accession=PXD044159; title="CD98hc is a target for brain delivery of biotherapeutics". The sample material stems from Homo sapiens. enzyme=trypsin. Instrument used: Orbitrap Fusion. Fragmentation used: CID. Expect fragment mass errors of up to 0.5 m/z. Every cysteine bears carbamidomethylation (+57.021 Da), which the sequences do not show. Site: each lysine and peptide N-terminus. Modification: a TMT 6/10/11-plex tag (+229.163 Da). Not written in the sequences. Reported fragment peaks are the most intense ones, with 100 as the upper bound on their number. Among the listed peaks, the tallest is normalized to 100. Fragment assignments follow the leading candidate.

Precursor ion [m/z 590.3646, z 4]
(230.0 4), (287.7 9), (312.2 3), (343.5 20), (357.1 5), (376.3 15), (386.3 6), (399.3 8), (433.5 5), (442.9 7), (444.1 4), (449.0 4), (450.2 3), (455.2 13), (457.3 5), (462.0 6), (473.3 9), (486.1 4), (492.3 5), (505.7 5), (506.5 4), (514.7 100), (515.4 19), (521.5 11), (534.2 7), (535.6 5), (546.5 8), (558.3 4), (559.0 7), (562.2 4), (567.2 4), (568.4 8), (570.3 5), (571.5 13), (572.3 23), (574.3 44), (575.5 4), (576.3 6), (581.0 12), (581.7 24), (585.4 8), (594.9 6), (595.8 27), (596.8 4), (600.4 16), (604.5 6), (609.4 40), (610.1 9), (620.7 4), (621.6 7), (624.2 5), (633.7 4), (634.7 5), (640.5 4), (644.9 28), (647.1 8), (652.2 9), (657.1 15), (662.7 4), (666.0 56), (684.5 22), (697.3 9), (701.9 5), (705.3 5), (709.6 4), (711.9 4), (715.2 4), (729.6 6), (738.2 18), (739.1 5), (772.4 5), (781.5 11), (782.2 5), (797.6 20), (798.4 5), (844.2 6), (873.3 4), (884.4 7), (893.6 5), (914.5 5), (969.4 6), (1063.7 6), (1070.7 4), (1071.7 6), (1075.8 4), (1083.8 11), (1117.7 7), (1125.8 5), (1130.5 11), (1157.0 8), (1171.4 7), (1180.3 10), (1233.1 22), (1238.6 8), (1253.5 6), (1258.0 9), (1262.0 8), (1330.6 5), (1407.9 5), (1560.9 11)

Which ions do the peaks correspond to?
287.7 -> y3²⁺, 376.3 -> y1, 514.7 -> y5²⁺, 521.5 -> y10³⁺, 571.5 -> y6²⁺, 574.3 -> y3, 575.5 -> y3 isotope, 585.4 -> b3, 600.4 -> b9-H2O²⁺, 609.4 -> b9²⁺, 644.9 -> y7²⁺, 657.1 -> b10-H2O²⁺, 666.0 -> b10²⁺, 684.5 -> b4, 709.6 -> y8²⁺, 738.2 -> y9²⁺, 781.5 -> y10²⁺, 797.6 -> b5, 798.4 -> b5 isotope, 1070.7 -> b8, 1330.6 -> b10

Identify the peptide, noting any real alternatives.
LLEVLSGEM(+15.99)LPKPTK, probability 0.99

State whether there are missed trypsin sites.
Count: 0.

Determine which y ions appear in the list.
y1, y3, y5, y6, y7, y8, y9 and y10.